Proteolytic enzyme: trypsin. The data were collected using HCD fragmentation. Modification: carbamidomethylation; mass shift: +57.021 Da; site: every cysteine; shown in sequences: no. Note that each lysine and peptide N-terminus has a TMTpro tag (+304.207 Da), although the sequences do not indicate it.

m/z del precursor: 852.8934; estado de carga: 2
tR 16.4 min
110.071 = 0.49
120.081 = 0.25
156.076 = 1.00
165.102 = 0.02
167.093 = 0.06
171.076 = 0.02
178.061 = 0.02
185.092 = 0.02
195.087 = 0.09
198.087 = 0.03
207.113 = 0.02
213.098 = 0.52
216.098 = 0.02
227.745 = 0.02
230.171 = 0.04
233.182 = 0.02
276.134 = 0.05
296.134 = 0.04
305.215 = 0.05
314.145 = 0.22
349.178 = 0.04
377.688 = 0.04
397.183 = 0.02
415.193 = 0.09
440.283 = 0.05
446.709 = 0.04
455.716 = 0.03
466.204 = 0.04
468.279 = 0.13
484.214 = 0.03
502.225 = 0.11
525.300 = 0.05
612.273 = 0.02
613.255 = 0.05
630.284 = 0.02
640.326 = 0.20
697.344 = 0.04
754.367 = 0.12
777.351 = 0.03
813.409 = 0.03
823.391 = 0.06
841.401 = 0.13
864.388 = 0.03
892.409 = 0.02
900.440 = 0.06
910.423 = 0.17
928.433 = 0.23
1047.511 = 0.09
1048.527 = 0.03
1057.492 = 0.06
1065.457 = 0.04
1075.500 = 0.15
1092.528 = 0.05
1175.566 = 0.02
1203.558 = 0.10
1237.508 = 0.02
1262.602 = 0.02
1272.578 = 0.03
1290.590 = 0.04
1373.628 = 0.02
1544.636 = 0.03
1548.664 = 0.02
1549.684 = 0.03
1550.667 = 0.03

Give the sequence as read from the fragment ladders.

Precursor record: m/z 852.8934 | charge 2+ | neutral mass 1703.772 Da.

The y ladder begins at 19.018 (water plus a proton) and is read from the C-terminus:
y1 156.076: +137.058 = H
y2 213.098: +57.022 = G
y3 314.145: +101.047 = T
y4 415.193: +101.048 = T
y5 502.225: +87.032 = S
y6 630.284: +128.059 = Q
y7 777.351: +147.067 = F
y8 864.388: +87.037 = S
y? 1065.457: +201.069 = a gap that may be N + S (this step gives no order)
y? 1237.508: +172.051 = a gap that may be D + G (this step gives no order)
End of the y ladder to MH+: 467.27 = Y with the terminal +304.21

With a proton (1.007) as the starting point, the b ladder from the N-terminus reads:
b1 468.279: +467.272 = Y with the terminal +304.21
b2 525.300: +57.021 = G
b3 640.326: +115.026 = D
b4 697.344: +57.018 = G
b5 754.367: +57.023 = G
b6 841.401: +87.034 = S
b7 928.433: +87.032 = S
b8 1075.500: +147.067 = F
b9 1203.558: +128.058 = Q
b10 1290.590: +87.032 = S

The peptide that matches is YGDGGSSFQSTTGH, with a calculated mass of 1703.771 Da.

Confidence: 99%
What each peak is: 110.071: imm. H, 120.081: imm. F, 156.076: y(1), 195.087: y(2)-H2O, 198.087: int. QS-H2O, 213.098: y(2), 216.098: int. QS, 276.134: int. FQ, 296.134: y(3)-H2O, 305.215: cleaved tag, 314.145: y(3), 397.183: y(4)-H2O, 415.193: y(4), 440.283: a(1), 468.279: b(1), 484.214: y(5)-H2O, 502.225: y(5), 525.300: b(2), 612.273: y(6)-H2O, 613.255: y(6)-NH3, 630.284: y(6), 640.326: b(3), 697.344: b(4), 754.367: b(5), 777.351: y(7), 813.409: a(6), 823.391: b(6)-H2O, 841.401: b(6), 864.388: y(8), 900.440: a(7), 910.423: b(7)-H2O, 928.433: b(7), 1047.511: a(8), 1057.492: b(8)-H2O, 1065.457: y(11), 1075.500: b(8), 1175.566: a(9), 1203.558: b(9), 1237.508: y(13), 1262.602: a(10), 1272.578: b(10)-H2O, 1290.590: b(10), 1373.628: b(11)-H2O